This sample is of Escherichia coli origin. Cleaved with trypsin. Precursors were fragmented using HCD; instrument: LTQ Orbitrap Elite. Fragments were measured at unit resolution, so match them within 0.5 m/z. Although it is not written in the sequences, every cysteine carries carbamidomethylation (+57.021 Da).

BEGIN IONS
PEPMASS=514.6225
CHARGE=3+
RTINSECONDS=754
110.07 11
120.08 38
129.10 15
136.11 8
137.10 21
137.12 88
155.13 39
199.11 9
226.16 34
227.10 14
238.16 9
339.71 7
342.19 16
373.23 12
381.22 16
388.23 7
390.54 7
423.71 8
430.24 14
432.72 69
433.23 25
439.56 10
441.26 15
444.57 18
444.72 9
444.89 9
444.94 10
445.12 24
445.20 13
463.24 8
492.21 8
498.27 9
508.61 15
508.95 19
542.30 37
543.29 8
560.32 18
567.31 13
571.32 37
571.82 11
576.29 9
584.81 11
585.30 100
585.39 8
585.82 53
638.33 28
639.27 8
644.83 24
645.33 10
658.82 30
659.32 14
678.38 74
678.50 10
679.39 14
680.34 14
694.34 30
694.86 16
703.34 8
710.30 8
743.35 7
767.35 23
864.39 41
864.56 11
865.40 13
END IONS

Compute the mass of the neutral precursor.
The value is 1540.846 Da, the product of (m/z − 1.00728) and 3.

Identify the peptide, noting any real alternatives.
K[+8.0142]TASNGK[+8.0142]FYFNLK[+8.0142] 90%

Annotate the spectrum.
120.08: imm. F | 136.11: imm. Y | 137.12: y1-H2O | 155.13: y1 | 238.16: b2 | 492.21: b5-H2O | 508.95: parent-H2O 3+ | 567.31: b6 | 638.33: b11 2+ | 694.34: b12 2+ or y12-H2O 2+ | 703.34: b7 or y12 2+